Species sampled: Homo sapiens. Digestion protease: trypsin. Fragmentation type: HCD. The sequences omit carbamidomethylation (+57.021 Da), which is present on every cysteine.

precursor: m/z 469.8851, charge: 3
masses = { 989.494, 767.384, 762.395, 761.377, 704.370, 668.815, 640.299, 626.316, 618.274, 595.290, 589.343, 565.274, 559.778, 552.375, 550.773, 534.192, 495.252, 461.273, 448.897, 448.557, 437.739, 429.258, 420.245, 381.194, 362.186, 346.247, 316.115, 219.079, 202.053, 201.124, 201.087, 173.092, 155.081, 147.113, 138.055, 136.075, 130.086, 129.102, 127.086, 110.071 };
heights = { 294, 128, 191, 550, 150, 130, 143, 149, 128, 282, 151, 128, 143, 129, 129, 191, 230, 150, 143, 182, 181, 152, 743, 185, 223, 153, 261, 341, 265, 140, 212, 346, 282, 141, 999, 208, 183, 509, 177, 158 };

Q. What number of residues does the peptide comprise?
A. 13 residues long.

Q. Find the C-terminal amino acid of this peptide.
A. Lysine, K.

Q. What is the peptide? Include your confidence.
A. {"AM[Oxidation]AEDLGDQDKAK": "99%"}

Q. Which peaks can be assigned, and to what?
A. 761.377 = y7; 129.102 = y1-H2O; 219.079 = b2; 989.494 = y9; 155.081 = b2-CH4SO; 595.290 = y11++; 316.115 = int AED; 495.252 = y9++; 534.192 = b5; 381.194 = y7++; 130.086 = y1-NH3; 448.557 = parent-CH4SO+++; 437.739 = y8++; 346.247 = y3; 461.273 = y4; 704.370 = y6; 640.299 = b7-CH4SO; 559.778 = y10++; 147.113 = y1; 201.124 = y2-NH3; 668.815 = y12++; 550.773 = y10-H2O++